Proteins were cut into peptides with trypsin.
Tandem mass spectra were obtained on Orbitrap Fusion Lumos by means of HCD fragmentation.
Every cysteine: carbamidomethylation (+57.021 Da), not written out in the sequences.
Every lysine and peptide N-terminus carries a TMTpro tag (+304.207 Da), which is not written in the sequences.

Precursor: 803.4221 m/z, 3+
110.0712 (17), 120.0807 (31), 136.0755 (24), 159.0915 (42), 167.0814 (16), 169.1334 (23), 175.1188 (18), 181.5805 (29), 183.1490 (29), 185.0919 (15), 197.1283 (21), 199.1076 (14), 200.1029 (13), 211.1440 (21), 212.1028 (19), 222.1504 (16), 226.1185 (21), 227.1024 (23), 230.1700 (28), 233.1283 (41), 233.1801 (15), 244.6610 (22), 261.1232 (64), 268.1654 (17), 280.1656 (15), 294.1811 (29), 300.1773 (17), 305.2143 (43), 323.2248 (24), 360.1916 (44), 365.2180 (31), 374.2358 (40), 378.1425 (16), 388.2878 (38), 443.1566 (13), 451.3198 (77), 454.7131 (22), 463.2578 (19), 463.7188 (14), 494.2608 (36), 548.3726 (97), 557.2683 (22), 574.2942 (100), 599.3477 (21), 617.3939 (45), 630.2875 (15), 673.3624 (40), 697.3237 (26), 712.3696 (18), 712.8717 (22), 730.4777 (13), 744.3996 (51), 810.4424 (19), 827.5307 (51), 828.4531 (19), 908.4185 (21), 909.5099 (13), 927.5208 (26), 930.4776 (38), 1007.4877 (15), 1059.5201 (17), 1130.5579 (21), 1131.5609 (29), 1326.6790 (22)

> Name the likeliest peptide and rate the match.
1. S[Phospho]PQQTVPYVVPLS[Phospho]PK (99%)

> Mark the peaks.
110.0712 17 ?
120.0807 31 ?
136.0755 24 immonium Y
159.0915 42 ?
167.0814 16 ?
169.1334 23 ?
175.1188 18 ?
181.5805 29 ?
183.1490 29 ?
185.0919 15 ?
197.1283 21 ?
199.1076 14 ?
200.1029 13 ?
211.1440 21 ?
212.1028 19 ?
222.1504 16 ?
226.1185 21 ?
227.1024 23 ?
230.1700 28 ?
233.1283 41 ?
233.1801 15 ?
244.6610 22 ?
261.1232 64 ?
268.1654 17 ?
280.1656 15 ?
294.1811 29 ?
300.1773 17 ?
305.2143 43 tag ion
323.2248 24 ?
360.1916 44 internal VPY
365.2180 31 ?
374.2358 40 ?
378.1425 16 internal PLS[Phospho]
388.2878 38 ?
443.1566 13 ?
451.3198 77 y1+
454.7131 22 ?
463.2578 19 y5++
463.7188 14 ?
494.2608 36 ?
548.3726 97 y2+
557.2683 22 ?
574.2942 100 ?
599.3477 21 b3-H3PO4+
617.3939 45 y3-H3PO4+
630.2875 15 ?
673.3624 40 ?
697.3237 26 b3+
712.3696 18 ?
712.8717 22 ?
730.4777 13 y4-H3PO4+
744.3996 51 ?
810.4424 19 y4-H2O+
827.5307 51 y5-H3PO4+
828.4531 19 y4+
908.4185 21 b5-H2O+
909.5099 13 ?
927.5208 26 b6-H3PO4+
930.4776 38 ?
1007.4877 15 b6-H2O+
1059.5201 17 ?
1130.5579 21 ?
1131.5609 29 ?
1326.6790 22 ?

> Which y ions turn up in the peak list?
y1, y2, y4 and y5.